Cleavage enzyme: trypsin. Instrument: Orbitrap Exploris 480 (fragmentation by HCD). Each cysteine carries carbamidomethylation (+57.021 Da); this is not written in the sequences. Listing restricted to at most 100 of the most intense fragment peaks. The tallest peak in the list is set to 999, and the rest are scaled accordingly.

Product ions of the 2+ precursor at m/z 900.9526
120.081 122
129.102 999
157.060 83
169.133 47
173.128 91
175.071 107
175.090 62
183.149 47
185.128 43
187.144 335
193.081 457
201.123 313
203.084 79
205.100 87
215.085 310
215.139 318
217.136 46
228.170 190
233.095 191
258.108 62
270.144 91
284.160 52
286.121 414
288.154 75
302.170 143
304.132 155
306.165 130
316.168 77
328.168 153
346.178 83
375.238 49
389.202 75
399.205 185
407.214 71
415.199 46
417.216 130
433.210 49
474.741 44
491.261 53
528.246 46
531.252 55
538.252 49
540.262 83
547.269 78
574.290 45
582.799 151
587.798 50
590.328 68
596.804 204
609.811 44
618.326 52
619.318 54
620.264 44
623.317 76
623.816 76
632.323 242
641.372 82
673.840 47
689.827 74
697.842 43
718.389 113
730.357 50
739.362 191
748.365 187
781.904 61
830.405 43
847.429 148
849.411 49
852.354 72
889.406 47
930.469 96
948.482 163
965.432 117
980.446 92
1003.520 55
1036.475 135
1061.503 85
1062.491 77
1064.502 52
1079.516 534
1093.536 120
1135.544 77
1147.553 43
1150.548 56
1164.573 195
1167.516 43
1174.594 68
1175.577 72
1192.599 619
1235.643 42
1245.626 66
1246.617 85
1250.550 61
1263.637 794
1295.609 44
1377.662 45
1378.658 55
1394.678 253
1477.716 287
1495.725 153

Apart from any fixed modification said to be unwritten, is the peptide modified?
Nope.

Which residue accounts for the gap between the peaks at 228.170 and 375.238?
Taking the difference yields 147.068, in agreement with phenylalanine (F), residue mass 147.068.

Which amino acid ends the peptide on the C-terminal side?
S, that is, serine.

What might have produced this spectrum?
VKFSQQETMLAMTLSS, probability 0.85; alternatively KVFSQQETMLAMTLSS, probability 0.05

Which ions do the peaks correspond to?
120.081 [imm(F)], 173.128 [int LS-CO], 175.071 [y2-H2O], 175.090 [int AM-CO], 185.128 [int LA], 187.144 [int TL-CO], 193.081 [y2], 201.123 [int LS], 203.084 [int AM], 205.100 [int TM-CO], 215.085 [int TM-H2O], 215.139 [int TL], 228.170 [b2], 233.095 [int TM], 258.108 [int QE], 284.160 [int TLS-H2O], 286.121 [int AMT-H2O], 288.154 [y3-H2O], 302.170 [int TLS], 304.132 [int AMT], 306.165 [y3], 316.168 [int MLA], 328.168 [int TML-H2O], 346.178 [int TML], 375.238 [b3], 389.202 [y4-H2O], 407.214 [y4], 417.216 [int TMLA], 433.210 [int MTLS], 474.741 [b8²⁺], 491.261 [int KFSQ], 531.252 [b9-H2O²⁺], 538.252 [y5], 540.262 [b9²⁺], 587.798 [b10-H2O²⁺], 590.328 [b5], 596.804 [b10²⁺], 623.317 [b11-H2O²⁺], 623.816 [b11-H2O²⁺ 13C], 632.323 [b11²⁺], 697.842 [b12²⁺], 718.389 [b6], 739.362 [b13-H2O²⁺], 748.365 [b13²⁺], 830.405 [b7-NH3], 847.429 [b7], 930.469 [b8-H2O], 948.482 [b8], 1061.503 [b9-H2O], 1062.491 [b9-NH3], 1079.516 [b9], 1174.594 [b10-H2O], 1175.577 [b10-NH3], 1192.599 [b10], 1235.643 [a11], 1245.626 [b11-H2O], 1246.617 [b11-NH3], 1263.637 [b11], 1377.662 [b12-NH3], 1378.658 [b12-NH3 13C], 1394.678 [b12], 1477.716 [b13-H2O], 1495.725 [b13]

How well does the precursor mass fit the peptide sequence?
By calculation the m/z is 900.9472, which means an error of +6.0 ppm.

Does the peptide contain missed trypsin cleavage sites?
Number missed: 1, directly after K2.

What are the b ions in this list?
b2, b3, b5, b6, b7, b8, b9, b10, b11, b12 and b13.